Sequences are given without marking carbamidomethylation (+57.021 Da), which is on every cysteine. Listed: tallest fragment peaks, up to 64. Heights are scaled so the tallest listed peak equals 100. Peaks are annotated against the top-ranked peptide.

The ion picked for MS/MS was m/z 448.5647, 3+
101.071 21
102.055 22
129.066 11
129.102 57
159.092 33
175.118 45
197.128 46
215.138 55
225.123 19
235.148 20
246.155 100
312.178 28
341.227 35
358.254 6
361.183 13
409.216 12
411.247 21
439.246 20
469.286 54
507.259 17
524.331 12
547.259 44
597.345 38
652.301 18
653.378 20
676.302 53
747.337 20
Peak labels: y1 +R at 175.12; y2 +A at 246.16; y3 +D at 361.18; y4 +W at 547.26; y5 +E at 676.30; y6 +A at 747.34; b3 +RLA at 341.23; b4 +Q at 469.29; b4²⁺ at 235.15; b5 +Q at 597.35; imm(Q) at 101.07; imm(E) at 102.06; imm(W) at 159.09
Possible peptides:
1) RLAQQAEWDAR [near certain, 99%]
PTMs: none; Chemical formula: C57H90N20O18; Theoretical neutral mass: 1342.6742 Da; Error: -1.4 ppm; Precursor neutral mass: 1342.672 Da; Order taken from the database: R1-A3

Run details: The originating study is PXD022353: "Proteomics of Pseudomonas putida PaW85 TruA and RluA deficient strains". The sample originates from Pseudomonas putida KT2440. The sample: strain: PaW85 (KT2440 isogenic); material: whole cells; genotype: rluA deletion; medium: M9 glucose + casamino acids; time: mid-log phase. Proteins were cut into peptides with trypsin. The peptides were measured on LTQ Orbitrap XL.